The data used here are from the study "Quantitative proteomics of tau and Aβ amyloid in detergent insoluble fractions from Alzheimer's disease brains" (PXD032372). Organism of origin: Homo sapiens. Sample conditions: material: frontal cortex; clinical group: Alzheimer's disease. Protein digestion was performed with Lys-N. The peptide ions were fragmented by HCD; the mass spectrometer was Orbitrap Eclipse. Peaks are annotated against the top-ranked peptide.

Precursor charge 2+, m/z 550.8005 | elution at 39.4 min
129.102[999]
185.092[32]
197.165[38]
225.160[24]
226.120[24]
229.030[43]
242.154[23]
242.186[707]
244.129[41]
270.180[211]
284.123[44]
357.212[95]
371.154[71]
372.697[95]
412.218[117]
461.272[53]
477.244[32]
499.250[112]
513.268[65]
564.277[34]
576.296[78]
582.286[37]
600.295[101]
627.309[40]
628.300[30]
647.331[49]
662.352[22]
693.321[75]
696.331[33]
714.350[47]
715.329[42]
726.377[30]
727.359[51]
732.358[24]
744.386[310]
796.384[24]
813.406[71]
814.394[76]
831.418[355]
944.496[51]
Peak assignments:
129.102,a1
185.092,int. SP
242.186,a2
244.129,int. DK
270.180,b2
284.123,int. PAD
357.212,b3
371.154,int. SPAD
372.697,y7^2+
412.218,int. PADK
461.272,y4
513.268,int. PADKT
576.296,y5
627.309,int. PADKTN
647.331,y6
726.377,y7-18
727.359,y7-17
744.386,y7
813.406,y8-18
814.394,y8-17
831.418,y8
944.496,y9
Best hit: (+57.02)-VLSPADKTNV [80%]